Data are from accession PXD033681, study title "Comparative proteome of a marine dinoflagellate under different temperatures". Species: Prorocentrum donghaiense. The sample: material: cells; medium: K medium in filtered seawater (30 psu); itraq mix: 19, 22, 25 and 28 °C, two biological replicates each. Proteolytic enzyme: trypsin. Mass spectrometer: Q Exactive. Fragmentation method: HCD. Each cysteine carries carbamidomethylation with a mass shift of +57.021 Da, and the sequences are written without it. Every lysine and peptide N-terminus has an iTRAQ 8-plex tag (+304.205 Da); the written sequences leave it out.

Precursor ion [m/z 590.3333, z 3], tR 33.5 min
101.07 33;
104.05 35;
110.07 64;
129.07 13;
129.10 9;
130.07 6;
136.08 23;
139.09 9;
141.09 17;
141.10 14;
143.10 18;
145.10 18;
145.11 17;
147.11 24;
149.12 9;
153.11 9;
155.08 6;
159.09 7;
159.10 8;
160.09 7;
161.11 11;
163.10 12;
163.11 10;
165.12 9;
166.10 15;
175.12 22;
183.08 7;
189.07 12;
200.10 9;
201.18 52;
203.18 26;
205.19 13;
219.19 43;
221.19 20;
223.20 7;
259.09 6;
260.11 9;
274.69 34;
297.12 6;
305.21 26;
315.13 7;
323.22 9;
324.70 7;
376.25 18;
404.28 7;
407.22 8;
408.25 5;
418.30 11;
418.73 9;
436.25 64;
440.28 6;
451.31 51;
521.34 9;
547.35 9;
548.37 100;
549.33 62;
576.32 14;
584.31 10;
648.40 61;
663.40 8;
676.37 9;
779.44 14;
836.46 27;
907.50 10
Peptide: MIVMGAQADPK - very high, 99%
Modified residues: only the fixed ones | Formula: C63[13C]14H133N19[15N]2O21S2 | Calculated mass: 1767.9837 Da | Precursor error: -3.2 ppm | Matched intensity: 44% | Backbone bonds with an ion: 9 of 10 | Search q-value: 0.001 | Order not fixed by the main ion series: Q7-A8
Annotation: 548.37: y2, 436.25: b1, 549.33: b2, 648.40: b3, 451.31: y1, 104.05: M immonium, 274.69: y2^2+, 101.07: Q immonium, 836.46: b5, 305.21: tag ion, 779.44: b4, 907.50: b6, 260.11: internal MGA, 663.40: y3, 315.13: internal QAD, 408.25: a1